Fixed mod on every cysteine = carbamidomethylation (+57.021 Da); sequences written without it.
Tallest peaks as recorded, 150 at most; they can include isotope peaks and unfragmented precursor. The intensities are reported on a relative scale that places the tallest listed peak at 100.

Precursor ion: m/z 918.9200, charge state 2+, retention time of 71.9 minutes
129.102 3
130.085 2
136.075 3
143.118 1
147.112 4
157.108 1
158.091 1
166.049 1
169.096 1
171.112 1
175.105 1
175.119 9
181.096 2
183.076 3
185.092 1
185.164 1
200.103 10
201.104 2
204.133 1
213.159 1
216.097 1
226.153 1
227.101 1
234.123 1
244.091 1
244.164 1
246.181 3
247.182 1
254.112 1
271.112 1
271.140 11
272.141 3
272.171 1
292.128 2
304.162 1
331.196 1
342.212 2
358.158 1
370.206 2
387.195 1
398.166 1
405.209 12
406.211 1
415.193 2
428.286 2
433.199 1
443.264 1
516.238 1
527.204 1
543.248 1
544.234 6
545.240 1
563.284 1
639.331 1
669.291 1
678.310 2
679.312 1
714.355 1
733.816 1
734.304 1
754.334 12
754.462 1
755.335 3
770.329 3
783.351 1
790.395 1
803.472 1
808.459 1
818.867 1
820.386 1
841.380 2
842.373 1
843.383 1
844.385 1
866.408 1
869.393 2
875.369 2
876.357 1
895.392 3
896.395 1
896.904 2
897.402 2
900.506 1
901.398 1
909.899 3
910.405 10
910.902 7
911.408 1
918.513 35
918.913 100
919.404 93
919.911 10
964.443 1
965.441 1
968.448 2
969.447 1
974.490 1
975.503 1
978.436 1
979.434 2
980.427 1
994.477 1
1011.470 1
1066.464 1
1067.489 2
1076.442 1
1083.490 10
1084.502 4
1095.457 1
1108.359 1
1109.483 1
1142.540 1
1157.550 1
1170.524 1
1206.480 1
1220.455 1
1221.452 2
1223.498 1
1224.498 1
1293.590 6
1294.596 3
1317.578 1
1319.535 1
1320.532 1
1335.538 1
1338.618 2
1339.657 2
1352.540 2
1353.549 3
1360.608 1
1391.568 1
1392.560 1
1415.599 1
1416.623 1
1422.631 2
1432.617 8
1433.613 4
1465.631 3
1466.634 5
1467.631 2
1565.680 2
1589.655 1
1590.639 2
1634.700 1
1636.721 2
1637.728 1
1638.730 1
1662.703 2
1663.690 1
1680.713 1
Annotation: 918.913 parent++, 754.334 y6, 405.209 y3, 910.405 parent-NH3++, 1083.490 b9, 175.119 y1, 1432.617 b12, 910.902 parent-NH3++ iso1, 544.234 b4, 1293.590 y11, 1433.613 b12 iso1, 1084.502 b9 iso1, 755.335 y6 iso1, 909.899 parent-H2O++, 1294.596 y11 iso1, 770.329 b6, 415.193 b3, 1662.703 b14, 869.393 b7, 1067.489 y9, 1422.631 y12, 1066.464 b9-NH3, 227.101 int EP, 1317.578 b11, 516.238 a4, 1680.713 y14, 1170.524 b10, 304.162 y2, 911.408 parent-NH3++ iso2, 527.204 b4-NH3, 398.166 b3-NH3, 158.091 y1-NH3, 406.211 y3 iso1, 387.195 a3, 157.108 y1-H2O, 1415.599 b12-NH3, 1634.700 a14, 545.240 b4 iso1
Sequences that fit:
1) REEEPEVVDSFDTER [0.99]
Calculated mass: 1835.8174 Da; Precursor error: +4.4 ppm; Share of listed intensity explained: 44%; Protein match: Large ribosomal subunit protein mL55 (Mrpl55, Q9CZ83); Protein's organism: Mus musculus; Measured neutral mass: 1835.825 Da

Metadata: Taxonomy: Mus musculus. Conditions of this sample: genotype: wild type. The proteins had been digested by trypsin. Recorded with HCD fragmentation (instrument: Q Exactive Plus).